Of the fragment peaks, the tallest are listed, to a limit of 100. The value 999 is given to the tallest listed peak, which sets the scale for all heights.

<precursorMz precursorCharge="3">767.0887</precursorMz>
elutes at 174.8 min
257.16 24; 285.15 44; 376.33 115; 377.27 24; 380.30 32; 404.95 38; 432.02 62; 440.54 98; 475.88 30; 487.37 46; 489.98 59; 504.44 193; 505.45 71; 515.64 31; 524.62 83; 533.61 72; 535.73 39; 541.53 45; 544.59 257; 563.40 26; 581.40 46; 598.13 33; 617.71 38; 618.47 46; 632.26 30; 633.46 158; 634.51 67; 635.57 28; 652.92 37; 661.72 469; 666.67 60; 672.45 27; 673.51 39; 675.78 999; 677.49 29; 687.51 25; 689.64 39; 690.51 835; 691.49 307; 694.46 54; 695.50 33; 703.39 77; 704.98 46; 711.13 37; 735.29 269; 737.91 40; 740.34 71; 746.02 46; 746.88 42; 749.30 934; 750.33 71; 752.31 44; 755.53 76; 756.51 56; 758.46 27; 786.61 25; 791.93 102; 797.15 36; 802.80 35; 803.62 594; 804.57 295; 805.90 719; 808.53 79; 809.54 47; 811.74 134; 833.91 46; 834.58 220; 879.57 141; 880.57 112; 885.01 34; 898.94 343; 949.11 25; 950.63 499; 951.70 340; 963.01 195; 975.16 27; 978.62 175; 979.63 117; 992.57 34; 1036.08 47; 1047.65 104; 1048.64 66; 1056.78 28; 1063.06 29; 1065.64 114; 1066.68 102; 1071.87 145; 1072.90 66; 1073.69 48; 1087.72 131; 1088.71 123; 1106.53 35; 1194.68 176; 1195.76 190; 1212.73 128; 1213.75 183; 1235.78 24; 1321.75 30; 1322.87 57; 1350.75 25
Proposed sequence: (+229.16)-SYTLNAVSFHFLGEQK(+229.16), probability 99%
Elemental formula: C101[13C]8H165N23[15N]2O29
Error: +1.2 ppm
Share of listed intensity explained: 69%
Cleavages seen: 13 of 15
Protein match: DNA polymerase delta catalytic subunit (POLD1, P28340)
Location: 471-486
Observed mass: 2298.244 Da
Assignments: y1 at 376.33, y1 isotope at 377.27, b6²⁺ at 440.54, y2-NH3 at 487.37, y2 at 504.44, y2 isotope at 505.45, b8-H2O²⁺ at 524.62, y7²⁺ at 544.59, b3-H2O at 563.40, b3 at 581.40, y3 at 633.46, y3 isotope at 634.51, y9²⁺ at 661.72, y4-H2O at 672.45, b10²⁺ at 675.78, y4 at 690.51, y4 isotope at 691.49, b4 at 694.46, y10²⁺ at 711.13, b11²⁺ at 749.30, y5 at 803.62, y5 isotope at 804.57, b12²⁺ at 805.90, b5 at 808.53, b5 isotope at 809.54, b6 at 879.57, b14²⁺ at 898.94, y6 at 950.63, y6 isotope at 951.70, b7 at 978.62, b7 isotope at 979.63, b8-H2O at 1047.65, b8 at 1065.64, y7 at 1087.72, b9-H2O at 1194.68, b9 at 1212.73, y9 at 1321.75

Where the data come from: Organism: Homo sapiens. Recorded for this sample: run type: fraction series; strain: Jurkat; material: cells; health: T-cell acute lymphoblastic leukemia cell line; time: 4 hours; tmt channels: vehicle (DMSO) x3, ALV1 1 µM, ALV2 1 µM; fraction: 13. The peptides come from proteins digested with trypsin. Fragmentation by CID; spectra measured on Orbitrap Fusion Lumos. Low-resolution MS/MS; allow 0.5 m/z on fragment masses.